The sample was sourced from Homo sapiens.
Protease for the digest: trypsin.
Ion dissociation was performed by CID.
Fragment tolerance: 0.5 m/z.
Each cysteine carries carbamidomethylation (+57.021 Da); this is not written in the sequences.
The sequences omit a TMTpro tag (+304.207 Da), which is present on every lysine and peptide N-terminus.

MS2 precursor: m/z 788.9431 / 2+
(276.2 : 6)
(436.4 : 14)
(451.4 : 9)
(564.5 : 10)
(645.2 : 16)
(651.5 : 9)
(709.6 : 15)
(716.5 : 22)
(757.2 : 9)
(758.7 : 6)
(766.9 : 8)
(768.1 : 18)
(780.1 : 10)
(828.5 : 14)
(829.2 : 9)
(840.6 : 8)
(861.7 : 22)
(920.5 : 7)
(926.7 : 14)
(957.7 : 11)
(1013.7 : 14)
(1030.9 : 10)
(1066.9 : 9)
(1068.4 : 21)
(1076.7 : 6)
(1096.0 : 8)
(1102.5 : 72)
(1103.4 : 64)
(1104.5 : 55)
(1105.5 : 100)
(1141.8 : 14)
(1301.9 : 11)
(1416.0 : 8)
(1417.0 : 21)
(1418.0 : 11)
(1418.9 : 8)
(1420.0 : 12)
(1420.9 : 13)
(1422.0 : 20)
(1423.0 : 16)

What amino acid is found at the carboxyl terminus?
R (arginine).

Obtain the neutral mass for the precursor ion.
With 1.00728 as the proton mass, (m/z − 1.00728) × 2 = 1575.872 Da.

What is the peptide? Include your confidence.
{"MQSPIPLTETR": "very high"}

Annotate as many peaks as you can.
276.2: y2
436.4: b1
564.5: b2
651.5: b3
716.5: y6
780.1: prec-H2O^2+
861.7: b5
926.7: y8
1013.7: y9
1141.8: y10
1301.9: b9

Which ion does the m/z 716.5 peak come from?
Peak at m/z 716.5, assigned y6: the last 6 residues (PLTETR), charge 1+.

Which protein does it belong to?
Cytoplasmic tRNA 2-thiolation protein 2 (CTU2, Q2VPK5), residues 417 to 427.

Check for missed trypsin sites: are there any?
No.

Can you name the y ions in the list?
y2, y6, y8, y9 and y10.